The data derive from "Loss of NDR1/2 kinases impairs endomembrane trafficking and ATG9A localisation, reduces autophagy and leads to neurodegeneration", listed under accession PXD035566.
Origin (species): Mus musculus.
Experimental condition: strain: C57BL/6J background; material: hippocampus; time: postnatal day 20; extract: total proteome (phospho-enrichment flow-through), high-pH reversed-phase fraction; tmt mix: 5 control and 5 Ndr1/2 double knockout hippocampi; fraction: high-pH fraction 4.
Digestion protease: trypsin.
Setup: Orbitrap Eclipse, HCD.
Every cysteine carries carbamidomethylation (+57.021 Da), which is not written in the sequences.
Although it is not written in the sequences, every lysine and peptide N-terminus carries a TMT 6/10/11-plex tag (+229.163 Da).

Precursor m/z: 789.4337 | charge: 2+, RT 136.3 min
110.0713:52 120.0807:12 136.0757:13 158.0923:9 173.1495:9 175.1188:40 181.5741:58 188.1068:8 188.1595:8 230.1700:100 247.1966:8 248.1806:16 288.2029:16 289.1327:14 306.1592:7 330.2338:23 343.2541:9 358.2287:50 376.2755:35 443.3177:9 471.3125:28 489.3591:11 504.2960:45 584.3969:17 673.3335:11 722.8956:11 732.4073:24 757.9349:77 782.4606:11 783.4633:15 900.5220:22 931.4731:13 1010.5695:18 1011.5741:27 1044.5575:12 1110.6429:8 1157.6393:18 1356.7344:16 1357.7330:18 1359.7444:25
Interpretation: QLLM[Oxidation]DLDVVMR
Estimated probability: 99%
Molecular formula: C65[13C]4H121N16[15N]O20S2
Precursor error: +0.6 ppm
Bond coverage: 7 of 10
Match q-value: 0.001
Stretches of unproven order: M4-D5, L6-D7
Interpreted peaks:
y1-NH3	158.0923
y1	175.1188
whole tag	230.1700
y2-NH3	289.1327
y2	306.1592
a1	330.2338
b1	358.2287
a2	443.3177
b2	471.3125
y4	504.2960
b3	584.3969
y6	732.4073
b5-CH4SO	782.4606
b7-CH4SO	1010.5695